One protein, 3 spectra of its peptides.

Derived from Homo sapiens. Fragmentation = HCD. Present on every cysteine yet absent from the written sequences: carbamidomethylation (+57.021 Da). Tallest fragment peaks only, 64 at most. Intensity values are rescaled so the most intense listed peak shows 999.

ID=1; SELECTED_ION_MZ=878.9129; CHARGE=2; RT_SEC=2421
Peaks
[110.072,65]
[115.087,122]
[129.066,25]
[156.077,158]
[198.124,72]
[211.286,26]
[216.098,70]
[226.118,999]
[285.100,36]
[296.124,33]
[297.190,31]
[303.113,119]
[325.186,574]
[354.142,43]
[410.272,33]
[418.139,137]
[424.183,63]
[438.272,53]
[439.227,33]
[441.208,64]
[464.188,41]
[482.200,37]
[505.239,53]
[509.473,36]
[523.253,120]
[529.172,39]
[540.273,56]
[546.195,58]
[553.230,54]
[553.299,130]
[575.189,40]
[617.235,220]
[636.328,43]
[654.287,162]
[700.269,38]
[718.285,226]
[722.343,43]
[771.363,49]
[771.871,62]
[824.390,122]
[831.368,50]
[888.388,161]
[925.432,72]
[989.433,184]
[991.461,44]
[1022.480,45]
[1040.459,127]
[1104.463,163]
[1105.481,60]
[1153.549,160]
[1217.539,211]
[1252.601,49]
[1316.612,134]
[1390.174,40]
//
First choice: TNPQVLDTGLTAQDM[Oxidation]H
ID confidence: 0.99
Peaks accounted for: 156.077 y1, 303.113 y2, 418.139 y3, 546.195 y4, 617.235 y5, 718.285 y6, 831.368 y7, 888.388 y8, 989.433 y9, 1104.463 y10, 1217.539 y11, 1316.612 y12, 771.363 y14(2+), 216.098 b2, 441.208 b4, 540.273 b5, 285.100 y2-H2O, 354.142 y3-CH4SO, 482.200 y4-CH4SO, 529.172 y4-NH3, 654.287 y6-CH4SO, 700.269 y6-H2O, 824.390 y8-CH4SO, 925.432 y9-CH4SO, 1040.459 y10-CH4SO, 1153.549 y11-CH4SO, 296.124 b3-NH3, 424.183 b4-NH3, 523.253 b5-NH3, 636.328 b6-NH3, 198.124 internal-PQ-CO, 226.118 internal-PQ, 325.186 internal-PQV, 438.272 internal-PQVL, 439.227 internal-NPQV, 553.299 internal-PQVLD, 110.072 immonium H, 771.871 y14(2+)+i

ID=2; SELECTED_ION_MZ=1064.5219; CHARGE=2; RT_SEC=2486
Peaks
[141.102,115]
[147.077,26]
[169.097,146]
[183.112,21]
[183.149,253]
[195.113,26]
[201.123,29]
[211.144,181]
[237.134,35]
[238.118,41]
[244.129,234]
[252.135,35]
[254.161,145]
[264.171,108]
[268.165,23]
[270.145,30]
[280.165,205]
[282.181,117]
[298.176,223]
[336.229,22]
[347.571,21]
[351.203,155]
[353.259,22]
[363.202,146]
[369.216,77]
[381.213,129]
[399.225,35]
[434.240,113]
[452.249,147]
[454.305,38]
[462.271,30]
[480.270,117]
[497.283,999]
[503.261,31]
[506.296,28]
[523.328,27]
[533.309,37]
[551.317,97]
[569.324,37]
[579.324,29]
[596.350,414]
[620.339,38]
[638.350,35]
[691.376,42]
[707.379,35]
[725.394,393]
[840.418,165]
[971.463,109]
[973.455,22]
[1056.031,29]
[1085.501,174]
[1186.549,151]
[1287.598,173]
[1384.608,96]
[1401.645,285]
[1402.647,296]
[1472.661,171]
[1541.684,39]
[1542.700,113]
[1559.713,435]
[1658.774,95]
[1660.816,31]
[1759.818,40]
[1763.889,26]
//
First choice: APLSTVSANTTNMDEVPRPQ
ID confidence: 0.99
Peaks accounted for: 147.077 y1, 244.129 y2, 497.283 y4, 596.350 y5, 725.394 y6, 840.418 y7, 971.463 y8, 1085.501 y9, 1186.549 y10, 1287.598 y11, 1401.645 y12, 1472.661 y13, 1559.713 y14, 1658.774 y15, 1759.818 y16, 169.097 b2, 282.181 b3, 369.216 b4, 569.324 b6, 579.324 y5-NH3, 707.379 y6-H2O, 1384.608 y12-NH3, 1541.684 y14-H2O, 1542.700 y14-NH3, 264.171 b3-H2O, 351.203 b4-H2O, 452.249 b5-H2O, 551.317 b6-H2O, 638.350 b7-H2O, 141.102 a2, 183.112 internal-LS-H2O, 183.149 internal-PL-CO, 201.123 internal-LS, 211.144 internal-PL, 254.161 internal-PR, 280.165 internal-PLS-H2O, 298.176 internal-PLS, 399.225 internal-PLST, 1402.647 y12+i

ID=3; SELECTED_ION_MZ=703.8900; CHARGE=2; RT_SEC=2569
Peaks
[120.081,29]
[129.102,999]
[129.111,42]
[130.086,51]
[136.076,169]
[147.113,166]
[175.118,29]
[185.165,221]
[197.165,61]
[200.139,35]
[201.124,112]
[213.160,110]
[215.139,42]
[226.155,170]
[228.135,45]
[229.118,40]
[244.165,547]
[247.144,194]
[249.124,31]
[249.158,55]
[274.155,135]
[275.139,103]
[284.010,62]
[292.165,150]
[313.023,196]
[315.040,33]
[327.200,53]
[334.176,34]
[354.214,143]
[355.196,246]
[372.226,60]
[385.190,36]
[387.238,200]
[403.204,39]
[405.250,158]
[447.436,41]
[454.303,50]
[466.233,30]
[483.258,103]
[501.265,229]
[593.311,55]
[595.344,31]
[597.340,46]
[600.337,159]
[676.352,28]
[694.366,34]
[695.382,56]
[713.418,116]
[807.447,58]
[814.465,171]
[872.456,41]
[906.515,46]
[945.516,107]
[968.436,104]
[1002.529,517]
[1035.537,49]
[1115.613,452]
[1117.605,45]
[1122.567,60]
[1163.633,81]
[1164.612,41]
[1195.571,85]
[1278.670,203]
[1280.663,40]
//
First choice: KYLGMTLVEQPK
ID confidence: 0.99
Peaks accounted for: 147.113 y1, 244.165 y2, 372.226 y3, 501.265 y4, 600.337 y5, 713.418 y6, 814.465 y7, 945.516 y8, 1002.529 y9, 1115.613 y10, 1278.670 y11, 292.165 b2, 405.250 b3, 593.311 b5, 694.366 b6, 807.447 b7, 906.515 b8, 1035.537 b9, 1163.633 b10, 129.102 y1-H2O, 130.086 y1-NH3, 226.155 y2-H2O, 354.214 y3-H2O, 355.196 y3-NH3, 483.258 y4-H2O, 274.155 b2-H2O, 275.139 b2-NH3, 387.238 b3-H2O, 676.352 b6-H2O, 695.382 precursor-NH3(2+), 185.165 internal-LV-CO, 201.124 internal-VE-CO, 213.160 internal-LV, 215.139 internal-TL, 229.118 internal-VE, 334.176 internal-YLG, 403.204 internal-LGMT, 136.076 immonium Y

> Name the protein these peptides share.
Low density lipoprotein receptor adapter protein 1 (LDLRAP1, Q5SW96).

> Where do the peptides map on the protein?
KYLGMTLVEQPK (51-62), APLSTVSANTTNMDEVPRPQ (221-240), TNPQVLDTGLTAQDMH (267-282).

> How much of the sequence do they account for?
48 of 308 residues covered (16%).